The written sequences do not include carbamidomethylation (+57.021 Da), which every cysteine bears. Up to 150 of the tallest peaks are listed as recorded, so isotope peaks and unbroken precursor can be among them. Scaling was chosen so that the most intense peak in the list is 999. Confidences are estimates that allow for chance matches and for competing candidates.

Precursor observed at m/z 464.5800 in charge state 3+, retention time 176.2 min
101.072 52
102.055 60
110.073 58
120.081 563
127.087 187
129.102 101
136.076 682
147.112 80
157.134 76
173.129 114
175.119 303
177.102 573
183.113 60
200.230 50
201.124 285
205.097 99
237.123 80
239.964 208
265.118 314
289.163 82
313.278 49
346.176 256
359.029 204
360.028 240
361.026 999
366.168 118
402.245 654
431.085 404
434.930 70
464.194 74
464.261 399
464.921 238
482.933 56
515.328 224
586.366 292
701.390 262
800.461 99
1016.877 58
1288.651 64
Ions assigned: 175.119 [y1 +R], 289.163 [y2 +N], 402.245 [y3 +L], 515.328 [y4 +I], 586.366 [y5 +A], 701.390 [y6 +D], 800.461 [y7 +V], 346.176 [b6++], 102.055 [E immonium], 120.081 [F immonium]
Best candidate: [Carbamyl]-GFESKVDAILNR
Reliability: very strong, 99%
PTMs: carbamylation on the N-terminus
Elemental formula: C60H98N18O20
Theoretical neutral mass: 1390.7205 Da
Precursor error: -1.7 ppm
Bond coverage: 7 of 11
Protein match: Collagen alpha-3(VI) chain (COL6A3, P12111)
Position in protein: 1857-1868
Taxon: Homo sapiens
Order taken from the database: G1-K5

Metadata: Sample origin: Homo sapiens. Conditions of this sample: material: saphenous vein tissue; clinical group: normal saphenous vein; extract: 4 M guanidine hydrochloride extract. Digest: trypsin. Method used for fragmentation: HCD.